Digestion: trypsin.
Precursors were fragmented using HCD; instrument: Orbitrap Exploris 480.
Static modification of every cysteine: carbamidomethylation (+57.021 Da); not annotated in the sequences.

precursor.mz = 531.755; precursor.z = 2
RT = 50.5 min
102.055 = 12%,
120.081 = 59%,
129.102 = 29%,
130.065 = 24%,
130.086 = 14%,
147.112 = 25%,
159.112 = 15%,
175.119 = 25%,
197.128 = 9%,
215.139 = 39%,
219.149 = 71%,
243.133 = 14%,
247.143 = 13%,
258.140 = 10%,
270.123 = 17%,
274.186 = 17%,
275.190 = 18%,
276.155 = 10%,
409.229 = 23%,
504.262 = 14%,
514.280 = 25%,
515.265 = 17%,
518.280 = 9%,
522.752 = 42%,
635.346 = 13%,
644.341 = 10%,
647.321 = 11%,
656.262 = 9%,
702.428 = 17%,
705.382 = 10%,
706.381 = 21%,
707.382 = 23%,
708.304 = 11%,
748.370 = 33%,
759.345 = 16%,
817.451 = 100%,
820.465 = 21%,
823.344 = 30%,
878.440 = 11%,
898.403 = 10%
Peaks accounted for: 147.112 (y1+), 276.155 (y2+), 518.280 (y4+), 647.321 (y5+), 748.370 (y6+), 129.102 (y1-H2O+), 130.086 (y1-NH3+), 656.262 (b5-H2O+), 522.752 (prec-H2O++), 102.055 (Imm-E)
Candidate peptides: {"QWTEELEK": 0.90}
Mods: none
Explained intensity: 22%
Backbone bonds with an ion: 5 of 7
Observed mass: 1061.495 Da